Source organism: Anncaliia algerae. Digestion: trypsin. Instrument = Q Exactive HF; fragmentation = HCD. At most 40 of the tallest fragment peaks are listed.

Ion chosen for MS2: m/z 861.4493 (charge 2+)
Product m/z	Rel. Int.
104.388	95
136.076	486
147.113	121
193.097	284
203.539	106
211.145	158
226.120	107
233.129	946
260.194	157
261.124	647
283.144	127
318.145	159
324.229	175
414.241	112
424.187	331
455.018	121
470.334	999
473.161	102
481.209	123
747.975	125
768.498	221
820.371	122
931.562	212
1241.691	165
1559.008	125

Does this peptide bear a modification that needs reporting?
The answer is no.

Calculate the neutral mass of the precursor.
Taking the proton mass 1.00728 off the m/z and then multiplying by 2 gives 1720.884 Da.

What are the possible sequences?
1. GYPYYFYANIPLLK (secure)

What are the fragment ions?
y1 147.113 | y2 260.194 | y4 470.334 | y7 768.498 | y8 931.562 | y10 1241.691 | b3 318.145 | b4 481.209 | a2 193.097 | int. IP 211.145 | int. YP-CO 233.129 | int. YP 261.124 | int. IPL 324.229 | int. YPY 424.187 | imm. Y 136.076

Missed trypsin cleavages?
It has none.

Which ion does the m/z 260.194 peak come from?
Peak m/z 260.194 -> y2: the last 2 residues (LK), charge 1+.